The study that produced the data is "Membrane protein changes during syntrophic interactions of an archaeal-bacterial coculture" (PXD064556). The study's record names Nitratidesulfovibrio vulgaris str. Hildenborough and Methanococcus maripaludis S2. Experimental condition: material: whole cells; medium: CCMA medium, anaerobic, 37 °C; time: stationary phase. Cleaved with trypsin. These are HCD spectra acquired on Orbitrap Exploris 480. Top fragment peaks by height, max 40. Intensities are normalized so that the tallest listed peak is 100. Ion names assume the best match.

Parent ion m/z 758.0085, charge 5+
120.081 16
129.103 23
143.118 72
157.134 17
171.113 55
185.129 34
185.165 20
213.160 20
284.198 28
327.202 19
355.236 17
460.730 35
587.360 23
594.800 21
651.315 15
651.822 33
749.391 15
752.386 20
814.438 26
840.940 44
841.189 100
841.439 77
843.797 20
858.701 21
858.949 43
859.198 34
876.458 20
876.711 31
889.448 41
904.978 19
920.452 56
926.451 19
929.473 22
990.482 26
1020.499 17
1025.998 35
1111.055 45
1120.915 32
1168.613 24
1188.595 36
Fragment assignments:
immonium F 120.081
a2 143.118
b2 171.113
b3 284.198
b4 355.236
y8²⁺ 460.730
y8 920.452
y15²⁺ 926.451
y16²⁺ 990.482
y17²⁺ 1025.998
y19²⁺ 1111.055
y29³⁺ 1120.915
Possible sequences: {"AVIAAPTEGRPLYLLGIAQYHREQFAPAAETFER": "90%"}
Monoisotopic mass: 3784.9689 Da
Precursor error: +9.8 ppm
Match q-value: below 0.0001
Source protein: Uncharacterized protein (DVU_1045, Q72D84)
Species: Nitratidesulfovibrio vulgaris
Neutral mass: 3785.006 Da
Order not shown by the fragments: A1-V2, P6-L15, G16-I17, Y20-A26, P27-R34